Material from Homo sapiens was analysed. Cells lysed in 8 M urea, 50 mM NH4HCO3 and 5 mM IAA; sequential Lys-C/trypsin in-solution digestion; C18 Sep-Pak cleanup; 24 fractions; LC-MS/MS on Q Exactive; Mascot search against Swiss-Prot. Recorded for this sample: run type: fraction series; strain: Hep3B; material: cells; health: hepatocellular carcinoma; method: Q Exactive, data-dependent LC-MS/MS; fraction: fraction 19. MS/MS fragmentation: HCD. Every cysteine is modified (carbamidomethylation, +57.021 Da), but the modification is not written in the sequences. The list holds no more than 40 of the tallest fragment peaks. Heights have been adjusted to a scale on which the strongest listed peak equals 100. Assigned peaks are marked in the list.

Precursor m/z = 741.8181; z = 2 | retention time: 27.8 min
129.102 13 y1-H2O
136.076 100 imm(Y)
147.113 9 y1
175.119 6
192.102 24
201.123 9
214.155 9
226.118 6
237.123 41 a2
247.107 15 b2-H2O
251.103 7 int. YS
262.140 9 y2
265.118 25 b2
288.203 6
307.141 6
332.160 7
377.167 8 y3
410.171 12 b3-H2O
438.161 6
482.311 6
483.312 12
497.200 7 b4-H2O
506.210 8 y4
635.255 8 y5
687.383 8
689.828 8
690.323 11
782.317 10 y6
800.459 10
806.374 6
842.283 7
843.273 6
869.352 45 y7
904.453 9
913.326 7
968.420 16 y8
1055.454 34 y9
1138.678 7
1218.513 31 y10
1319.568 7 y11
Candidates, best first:
* YTYSVSFEEDDK: confident, 99%
PTMs: none
Elemental formula: C66H91N13O26
Calculated mass: 1481.6198 Da
Backbone bonds with an ion: 11 of 11
From protein: Transmembrane 9 superfamily member 2 (TM9SF2, Q99805)
Protein positions: 269-280
Neutral mass: 1481.622 Da
Order taken from the database: none